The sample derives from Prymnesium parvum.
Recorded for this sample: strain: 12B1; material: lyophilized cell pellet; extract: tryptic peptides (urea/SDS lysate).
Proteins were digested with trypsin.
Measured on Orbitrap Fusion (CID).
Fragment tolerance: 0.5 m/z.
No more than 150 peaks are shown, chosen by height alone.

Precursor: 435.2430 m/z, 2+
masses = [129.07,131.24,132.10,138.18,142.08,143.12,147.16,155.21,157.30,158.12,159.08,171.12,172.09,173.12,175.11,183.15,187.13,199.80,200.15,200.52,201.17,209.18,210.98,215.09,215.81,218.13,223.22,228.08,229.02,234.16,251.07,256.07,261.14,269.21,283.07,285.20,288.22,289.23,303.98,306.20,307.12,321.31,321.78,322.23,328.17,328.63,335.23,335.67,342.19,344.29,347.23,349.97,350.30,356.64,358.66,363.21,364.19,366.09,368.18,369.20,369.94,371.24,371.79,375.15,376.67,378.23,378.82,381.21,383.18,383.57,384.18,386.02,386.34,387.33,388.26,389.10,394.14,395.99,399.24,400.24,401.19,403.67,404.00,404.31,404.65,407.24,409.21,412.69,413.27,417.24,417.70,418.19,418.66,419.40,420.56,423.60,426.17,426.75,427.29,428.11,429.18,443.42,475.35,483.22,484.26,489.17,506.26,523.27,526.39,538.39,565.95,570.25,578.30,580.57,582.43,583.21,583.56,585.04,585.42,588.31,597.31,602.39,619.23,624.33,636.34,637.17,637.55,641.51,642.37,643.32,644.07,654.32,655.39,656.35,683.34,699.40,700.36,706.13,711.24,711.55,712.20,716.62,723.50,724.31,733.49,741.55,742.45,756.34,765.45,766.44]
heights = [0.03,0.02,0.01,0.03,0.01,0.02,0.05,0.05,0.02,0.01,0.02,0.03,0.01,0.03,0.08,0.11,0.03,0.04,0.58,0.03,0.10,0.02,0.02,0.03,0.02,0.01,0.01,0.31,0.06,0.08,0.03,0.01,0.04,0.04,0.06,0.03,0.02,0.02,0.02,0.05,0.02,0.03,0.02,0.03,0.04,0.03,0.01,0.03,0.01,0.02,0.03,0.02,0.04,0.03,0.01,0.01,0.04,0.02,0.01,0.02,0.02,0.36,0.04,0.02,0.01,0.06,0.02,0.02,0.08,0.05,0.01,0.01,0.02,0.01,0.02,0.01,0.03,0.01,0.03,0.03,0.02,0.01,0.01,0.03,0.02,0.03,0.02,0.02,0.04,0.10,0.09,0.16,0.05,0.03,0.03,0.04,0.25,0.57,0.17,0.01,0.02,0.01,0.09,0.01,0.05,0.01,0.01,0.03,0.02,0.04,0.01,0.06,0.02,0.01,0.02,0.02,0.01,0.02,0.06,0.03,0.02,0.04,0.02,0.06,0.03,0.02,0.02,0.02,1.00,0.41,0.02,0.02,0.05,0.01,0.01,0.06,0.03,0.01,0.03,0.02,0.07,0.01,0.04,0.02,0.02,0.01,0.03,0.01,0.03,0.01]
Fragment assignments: {"147.16": "y1", "200.15": "a2", "228.08": "b2", "234.16": "y2", "285.20": "b3", "347.23": "y3", "386.34": "b4", "426.17": "prec-H2O++", "484.26": "y4", "523.27": "b5", "585.42": "y5", "636.34": "b6", "642.37": "y6", "643.32": "y6 M+1", "723.50": "b7", "724.31": "b7 M+1"}
Call: NLGTHLSK
Reliability: secure
Mass error: -6.0 ppm | Backbone bonds with an ion: 6 of 7 | Protein's organism: Prymnesium parvum | Order not shown by the fragments: N1-L2